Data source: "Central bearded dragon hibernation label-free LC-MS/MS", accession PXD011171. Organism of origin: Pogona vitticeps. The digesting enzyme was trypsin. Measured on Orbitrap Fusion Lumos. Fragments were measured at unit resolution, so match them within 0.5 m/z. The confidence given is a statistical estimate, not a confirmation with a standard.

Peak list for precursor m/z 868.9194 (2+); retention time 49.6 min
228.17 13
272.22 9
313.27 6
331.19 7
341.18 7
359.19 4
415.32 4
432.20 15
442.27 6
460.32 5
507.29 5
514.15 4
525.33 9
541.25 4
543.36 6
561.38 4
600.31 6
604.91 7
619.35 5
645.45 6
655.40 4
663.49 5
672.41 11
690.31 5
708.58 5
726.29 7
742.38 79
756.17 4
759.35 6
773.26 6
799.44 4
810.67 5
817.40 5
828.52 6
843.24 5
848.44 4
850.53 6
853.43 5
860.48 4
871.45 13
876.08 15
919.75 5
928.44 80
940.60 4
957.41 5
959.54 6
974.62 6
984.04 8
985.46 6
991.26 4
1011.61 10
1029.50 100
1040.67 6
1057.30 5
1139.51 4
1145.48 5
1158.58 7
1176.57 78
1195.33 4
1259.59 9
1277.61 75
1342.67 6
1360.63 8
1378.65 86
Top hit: ASSITTFTGEPNVC[Carbamidomethyl]PR
Match confidence: 99%
Modified residues: carbamidomethylation on C14; Molecular formula: C73H117N21O26S; Calculated mass: 1735.8199 Da; Mass error: +2.5 ppm; From protein: Cysteine-rich protein 2 (LOC110089733, A0A6J0V8W7); Taxon: Pogona vitticeps; Neutral mass: 1735.824 Da
What each peak is:
ion	m/z
b(3)-H2O	228.17
y(2)	272.22
a(4)	331.19
b(4)-H2O	341.18
b(4)	359.19
y(3)	432.20
b(5)-H2O	442.27
b(5)	460.32
b(6)-H2O	543.36
b(6)	561.38
y(5)	645.45
b(7)-H2O	690.31
y(6)	742.38
b(9)-H2O	848.44
y(7)-H2O	853.43
y(7)	871.45
y(8)	928.44
y(9)-H2O	1011.61
y(9)	1029.50
y(10)-H2O	1158.58
y(10)	1176.57
y(11)-H2O	1259.59
y(11)	1277.61
y(12)-H2O	1360.63
y(12)	1378.65